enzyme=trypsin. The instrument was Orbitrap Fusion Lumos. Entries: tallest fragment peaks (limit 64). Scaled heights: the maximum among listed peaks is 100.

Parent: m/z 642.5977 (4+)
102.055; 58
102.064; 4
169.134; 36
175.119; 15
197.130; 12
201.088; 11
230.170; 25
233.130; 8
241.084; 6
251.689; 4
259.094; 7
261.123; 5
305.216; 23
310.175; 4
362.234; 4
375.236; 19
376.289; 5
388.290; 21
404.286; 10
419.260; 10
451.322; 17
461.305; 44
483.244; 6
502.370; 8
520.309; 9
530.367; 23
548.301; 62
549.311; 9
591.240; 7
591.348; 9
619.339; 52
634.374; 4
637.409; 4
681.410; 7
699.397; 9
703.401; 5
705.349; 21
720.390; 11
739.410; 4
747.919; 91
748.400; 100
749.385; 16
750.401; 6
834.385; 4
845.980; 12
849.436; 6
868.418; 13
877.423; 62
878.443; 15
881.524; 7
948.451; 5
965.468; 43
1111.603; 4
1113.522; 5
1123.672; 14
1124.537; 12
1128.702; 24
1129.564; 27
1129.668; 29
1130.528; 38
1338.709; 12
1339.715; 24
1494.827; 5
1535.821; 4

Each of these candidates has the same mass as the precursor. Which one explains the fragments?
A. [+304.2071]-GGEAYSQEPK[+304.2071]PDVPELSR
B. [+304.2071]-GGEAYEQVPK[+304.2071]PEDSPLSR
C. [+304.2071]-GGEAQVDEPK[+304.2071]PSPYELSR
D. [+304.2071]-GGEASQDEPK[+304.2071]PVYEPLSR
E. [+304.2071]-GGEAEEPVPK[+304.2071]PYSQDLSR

E, namely [+304.2071]-GGEAEEPVPK[+304.2071]PYSQDLSR. For the b and y ions, the match counts are 6 for A, 6 for B, 7 for C, 6 for D and 15 for E.

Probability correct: 0.99
Assigned peaks:
747.919	y10^2
548.301	b3
877.423	b6
102.055	Imm-E
619.339	b4
965.468	y8
305.216	tag ion
705.349	y6
375.236	y3
175.119	y1
868.418	y7
845.980	y12^2
419.260	b2
520.309	a3
699.397	y9^2
591.348	a4
591.240	internal-PYSQD
483.244	y8^2
948.451	y8-NH3
1494.827	y10
362.234	b1
739.410	y10-NH3^2